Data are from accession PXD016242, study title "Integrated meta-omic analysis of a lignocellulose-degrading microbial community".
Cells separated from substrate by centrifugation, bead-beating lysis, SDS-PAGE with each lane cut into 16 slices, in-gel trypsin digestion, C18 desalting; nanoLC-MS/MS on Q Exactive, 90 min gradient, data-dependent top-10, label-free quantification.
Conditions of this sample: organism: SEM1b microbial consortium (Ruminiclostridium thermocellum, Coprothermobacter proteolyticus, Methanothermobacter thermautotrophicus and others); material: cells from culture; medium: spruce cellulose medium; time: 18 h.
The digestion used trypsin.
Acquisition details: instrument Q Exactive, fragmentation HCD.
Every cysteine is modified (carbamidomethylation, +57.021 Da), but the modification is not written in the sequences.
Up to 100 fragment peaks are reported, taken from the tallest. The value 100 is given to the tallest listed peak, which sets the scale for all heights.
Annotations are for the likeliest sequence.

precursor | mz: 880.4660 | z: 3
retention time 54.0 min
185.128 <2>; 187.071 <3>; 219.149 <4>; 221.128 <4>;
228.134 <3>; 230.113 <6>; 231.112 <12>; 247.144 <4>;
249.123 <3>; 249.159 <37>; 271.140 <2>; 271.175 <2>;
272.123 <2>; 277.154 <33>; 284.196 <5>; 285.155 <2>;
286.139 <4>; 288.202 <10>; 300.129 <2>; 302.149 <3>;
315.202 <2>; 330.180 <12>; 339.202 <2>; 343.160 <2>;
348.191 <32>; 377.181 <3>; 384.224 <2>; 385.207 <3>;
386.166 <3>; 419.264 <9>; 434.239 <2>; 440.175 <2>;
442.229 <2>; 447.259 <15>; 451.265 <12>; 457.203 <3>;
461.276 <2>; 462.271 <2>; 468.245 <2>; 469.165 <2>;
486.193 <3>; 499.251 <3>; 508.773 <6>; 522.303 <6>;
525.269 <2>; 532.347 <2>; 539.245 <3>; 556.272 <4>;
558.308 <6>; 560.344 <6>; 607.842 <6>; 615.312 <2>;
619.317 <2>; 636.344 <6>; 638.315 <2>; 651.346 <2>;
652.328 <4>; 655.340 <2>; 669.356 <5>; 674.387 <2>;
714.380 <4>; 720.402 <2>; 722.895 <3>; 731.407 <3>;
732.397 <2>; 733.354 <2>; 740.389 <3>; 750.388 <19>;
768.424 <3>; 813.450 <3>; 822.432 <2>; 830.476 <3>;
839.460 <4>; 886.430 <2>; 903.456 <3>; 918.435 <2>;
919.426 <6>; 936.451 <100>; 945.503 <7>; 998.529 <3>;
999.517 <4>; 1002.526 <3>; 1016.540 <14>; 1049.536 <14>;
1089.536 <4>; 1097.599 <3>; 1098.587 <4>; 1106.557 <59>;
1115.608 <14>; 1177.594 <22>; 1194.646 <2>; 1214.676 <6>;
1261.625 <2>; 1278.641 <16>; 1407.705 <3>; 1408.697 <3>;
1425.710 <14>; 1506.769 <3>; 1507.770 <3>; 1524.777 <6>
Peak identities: IA internal 185.128 | DA internal 187.071 | VF-CO internal 219.149 | FT-CO internal 221.128 | LN internal 228.134 | TAG internal 230.113 | FT-H2O internal 231.112 | VF internal 247.144 | FT internal 249.123 | a2 249.159 | NGV internal 271.140 | y2-NH3 271.175 | GVD internal 272.123 | b2 277.154 | IAV internal 284.196 | LNG internal 285.155 | VDA internal 286.139 | y2 288.202 | NNA internal 300.129 | b3-H2O 330.180 | GVDA internal 343.160 | b3 348.191 | FTAG internal 377.181 | VLNG internal 384.224 | VDAV internal 385.207 | NGVD internal 386.166 | a4 419.264 | y3-NH3 434.239 | b4 447.259 | y3 451.265 | y4 522.303 | y9 2+ 525.269 | a5 532.347 | b5 560.344 | y5-NH3 619.317 | y5 636.344 | b6 674.387 | b7-NH3 714.380 | b7 731.407 | y6 750.388 | b8-NH3 813.450 | b8 830.476 | y8-H2O 918.435 | y8-NH3 919.426 | y8 936.451 | b9 945.503 | b10-H2O 998.529 | b10-NH3 999.517 | b10 1016.540 | y9 1049.536 | y10-NH3 1089.536 | b11-H2O 1097.599 | b11-NH3 1098.587 | y10 1106.557 | b11 1115.608 | y11 1177.594 | b12 1214.676 | y12-NH3 1261.625 | y12 1278.641 | y13-H2O 1407.705 | y13-H2O isotope 1408.697 | y13 1425.710 | y14-H2O 1506.769 | y14-H2O isotope 1507.770 | y14 1524.777
First choice: YIAVLNGVDAVVFTAGIGENNAYIR (prob. 99%)
Modified residues: none; Error: +0.3 ppm; Intensity explained: 86%; Bonds covered: 21 of 24; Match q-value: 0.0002; Protein: Acetate kinase (ackA, O52594); Neutral mass: 2638.376 Da; Order not fixed by the main ion series: Y1-I2, G18-E19, I24-R25